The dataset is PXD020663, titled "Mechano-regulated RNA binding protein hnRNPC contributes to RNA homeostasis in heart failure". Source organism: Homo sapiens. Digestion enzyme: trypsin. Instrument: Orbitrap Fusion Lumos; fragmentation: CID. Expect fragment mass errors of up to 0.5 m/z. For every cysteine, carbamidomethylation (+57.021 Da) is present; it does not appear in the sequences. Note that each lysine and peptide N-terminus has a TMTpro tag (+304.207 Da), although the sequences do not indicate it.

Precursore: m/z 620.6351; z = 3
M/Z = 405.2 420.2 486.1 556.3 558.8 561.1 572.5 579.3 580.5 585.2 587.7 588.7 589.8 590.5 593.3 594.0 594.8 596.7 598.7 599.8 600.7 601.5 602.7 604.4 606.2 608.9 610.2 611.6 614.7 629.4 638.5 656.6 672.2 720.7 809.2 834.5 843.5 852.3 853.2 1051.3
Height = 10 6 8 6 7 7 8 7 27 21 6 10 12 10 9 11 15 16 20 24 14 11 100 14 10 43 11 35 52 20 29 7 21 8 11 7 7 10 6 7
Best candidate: DSQNSSQHSVSSHR - confident, 99%
Error: -0.4 ppm
Intensity explained: 34%
Cleavages seen: 7 of 13
Source protein: Membrane-associated guanylate kinase, WW and PDZ domain-containing protein 1 (MAGI1, Q96QZ7)
Residues: 740-753
Explained peaks: y4 = 486.1, y5 = 585.2, y6 = 672.2, y7 = 809.2, y7^2 = 405.2, y10^2 = 556.3, y13^2 = 720.7, b1 = 420.2, b7 = 1051.3, b8^2 = 594.8, b9^2 = 638.5, b13^2 = 843.5, b9-18^2 = 629.4, b13-18^2 = 834.5, precursor-18^3 = 614.7